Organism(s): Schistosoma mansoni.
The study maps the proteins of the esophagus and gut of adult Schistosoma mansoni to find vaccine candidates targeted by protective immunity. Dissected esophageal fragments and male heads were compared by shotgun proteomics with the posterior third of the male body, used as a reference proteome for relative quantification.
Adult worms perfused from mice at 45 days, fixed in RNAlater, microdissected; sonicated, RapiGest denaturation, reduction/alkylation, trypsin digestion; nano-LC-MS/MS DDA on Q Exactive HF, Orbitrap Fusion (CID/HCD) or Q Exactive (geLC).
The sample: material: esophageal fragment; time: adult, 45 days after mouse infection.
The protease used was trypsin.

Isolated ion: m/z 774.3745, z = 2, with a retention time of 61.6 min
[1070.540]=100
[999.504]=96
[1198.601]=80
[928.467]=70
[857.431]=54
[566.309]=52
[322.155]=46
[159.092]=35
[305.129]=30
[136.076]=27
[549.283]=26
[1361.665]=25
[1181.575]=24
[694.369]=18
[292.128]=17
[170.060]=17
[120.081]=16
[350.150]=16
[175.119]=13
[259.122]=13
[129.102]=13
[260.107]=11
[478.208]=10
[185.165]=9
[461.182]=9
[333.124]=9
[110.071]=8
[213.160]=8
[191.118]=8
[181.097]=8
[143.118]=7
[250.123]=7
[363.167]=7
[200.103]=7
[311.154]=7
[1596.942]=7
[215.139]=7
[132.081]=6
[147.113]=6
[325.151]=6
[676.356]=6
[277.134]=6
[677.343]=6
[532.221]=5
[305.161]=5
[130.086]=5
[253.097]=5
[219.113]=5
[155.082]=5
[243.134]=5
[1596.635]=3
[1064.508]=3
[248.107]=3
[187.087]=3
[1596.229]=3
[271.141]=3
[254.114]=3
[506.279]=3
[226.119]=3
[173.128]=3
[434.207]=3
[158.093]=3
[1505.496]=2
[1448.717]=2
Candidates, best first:
1. WYQAAAYQPFFR	confident
PTMs: none
Elemental formula: C77H98N18O17
Error: -0.8 ppm
Explained intensity: 76%
Backbone bonds with an ion: 9 of 11
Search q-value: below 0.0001
Protein: Glucosidase II subunit alpha (G4M039)
Protein positions: 675-686
Taxon: Schistosoma mansoni
Precursor neutral mass: 1546.734 Da
Residues the ladder does not order: P9-F11
Peak annotations:
m/z 175.119: y1
m/z 566.309: y4
m/z 694.369: y5
m/z 857.431: y6
m/z 928.467: y7
m/z 999.504: y8
m/z 1070.540: y9
m/z 1198.601: y10
m/z 1361.665: y11
m/z 350.150: b2
m/z 478.208: b3
m/z 158.093: y1-NH3
m/z 305.161: y2-NH3
m/z 549.283: y4-NH3
m/z 677.343: y5-NH3
m/z 1181.575: y10-NH3
m/z 461.182: b3-NH3
m/z 532.221: b4-NH3
m/z 322.155: a2
m/z 200.103: internal QA
m/z 226.119: internal QP
m/z 271.141: internal QAA
m/z 292.128: internal YQ
m/z 363.167: internal YQA
m/z 434.207: internal YQAA
m/z 120.081: imm(F)
m/z 136.076: imm(Y)
m/z 159.092: imm(W)